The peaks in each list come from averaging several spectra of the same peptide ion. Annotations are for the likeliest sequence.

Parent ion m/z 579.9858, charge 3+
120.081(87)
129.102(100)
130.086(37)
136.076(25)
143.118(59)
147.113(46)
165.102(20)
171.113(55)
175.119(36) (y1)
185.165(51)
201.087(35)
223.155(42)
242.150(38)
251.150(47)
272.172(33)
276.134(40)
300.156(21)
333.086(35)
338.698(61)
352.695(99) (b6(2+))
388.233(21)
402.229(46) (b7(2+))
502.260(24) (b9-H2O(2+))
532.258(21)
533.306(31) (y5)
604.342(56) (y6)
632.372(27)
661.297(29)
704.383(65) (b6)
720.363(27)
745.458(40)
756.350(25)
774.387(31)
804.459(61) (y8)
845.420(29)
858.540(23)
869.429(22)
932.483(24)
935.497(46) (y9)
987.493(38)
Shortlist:
#1 PLREAHVMSLATSIGR - 90%
Modified residues: none
Formula: C74H128N24O22S
Calculated monoisotopic mass: 1736.9356 Da
Bond coverage: 6 of 15
From protein: Glutamate synthase [NADPH] large chain (gltB, P09831)
Protein's organism: Escherichia coli

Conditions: Species: Escherichia coli. Fragmentation used: HCD.